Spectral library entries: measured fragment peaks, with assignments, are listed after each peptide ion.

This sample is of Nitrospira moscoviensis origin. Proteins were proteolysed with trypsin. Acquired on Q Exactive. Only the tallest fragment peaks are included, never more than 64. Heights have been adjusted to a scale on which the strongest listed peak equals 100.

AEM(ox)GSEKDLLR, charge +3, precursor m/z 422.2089
102.055 100 imm(E)
115.086 10
120.080 29
129.102 83
130.086 15
136.075 24
141.065 54
147.112 24
155.081 36
158.092 45 y1-NH3
159.112 27
167.081 11
169.060 30
173.091 89 a2
175.118 86 y1
185.091 14
186.087 35
191.117 12
195.075 29
196.059 10
199.070 13
201.086 25 b2
204.133 16
205.063 14
210.024 63
212.020 11
213.086 23
249.159 13
259.073 9
259.139 11
285.166 11
288.201 23 y2
299.169 9
322.707 11 y5 2+
347.202 37
356.239 33
378.225 14 y6-H2O 2+
384.232 45
401.284 42 y3
430.744 14 y7 2+
450.250 14 y8-H2O 2+
455.307 22
456.309 26
459.254 39 y8 2+
462.229 48
463.231 50
466.244 12
483.305 25
484.304 26
492.262 15
500.772 47 y9-CH4SO 2+
516.311 61 y4
532.770 16 y9 2+
556.289 36
567.310 14
613.347 17
614.350 18
644.403 26 y5
649.330 13
682.368 15
773.448 13 y6
868.385 9
917.502 18 y8
918.485 10
ID confidence: near certain, 99%